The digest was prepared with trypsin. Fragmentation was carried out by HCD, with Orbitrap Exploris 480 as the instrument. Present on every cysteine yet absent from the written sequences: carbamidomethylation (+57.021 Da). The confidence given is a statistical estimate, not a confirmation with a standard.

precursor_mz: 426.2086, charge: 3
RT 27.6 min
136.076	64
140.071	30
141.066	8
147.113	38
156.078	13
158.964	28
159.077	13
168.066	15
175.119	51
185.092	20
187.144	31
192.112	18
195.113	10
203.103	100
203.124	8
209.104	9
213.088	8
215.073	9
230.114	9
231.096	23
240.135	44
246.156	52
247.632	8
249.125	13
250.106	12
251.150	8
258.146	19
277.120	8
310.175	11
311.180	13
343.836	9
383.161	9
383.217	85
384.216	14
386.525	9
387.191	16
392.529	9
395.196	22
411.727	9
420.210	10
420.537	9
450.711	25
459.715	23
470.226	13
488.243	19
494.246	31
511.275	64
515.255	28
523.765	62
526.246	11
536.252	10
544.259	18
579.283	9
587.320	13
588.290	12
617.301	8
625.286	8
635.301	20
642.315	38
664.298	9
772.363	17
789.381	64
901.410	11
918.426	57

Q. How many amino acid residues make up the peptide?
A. A total of 10 residues.

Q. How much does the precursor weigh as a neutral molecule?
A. (m/z − 1.00728) × 3 = 1275.604 Da.

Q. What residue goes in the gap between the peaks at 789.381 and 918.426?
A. Gap of 129.045 observed, consistent with residue mass 129.043 for glutamate (E).

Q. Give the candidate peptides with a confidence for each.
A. TEKEFMQHAR [0.99]

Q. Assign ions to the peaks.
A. 175.119 -> y1; 246.156 -> y2; 383.217 -> y3; 192.112 -> y3++; 511.275 -> y4; 642.315 -> y5; 789.381 -> y6; 395.196 -> y6++; 918.426 -> y7; 459.715 -> y7++; 523.765 -> y8++; 588.290 -> y9++; 392.529 -> y9+++; 231.096 -> b2; 488.243 -> b4; 635.301 -> b5; 494.246 -> y4-NH3; 247.632 -> y4-NH3++; 625.286 -> y5-NH3; 772.363 -> y6-NH3; 901.410 -> y7-NH3; 450.711 -> y7-H2O++; 515.255 -> y8-NH3++; 579.283 -> y9-H2O++; 213.088 -> b2-H2O; 470.226 -> b4-H2O; 617.301 -> b5-H2O; 203.103 -> a2; 420.210 -> parent-H2O+++; 420.537 -> parent-NH3+++; 209.104 -> int HA; 240.135 -> int EK-H2O; 249.125 -> int EF-CO; 258.146 -> int EK; 277.120 -> int EF; 387.191 -> int EKE; 536.252 -> int KEFM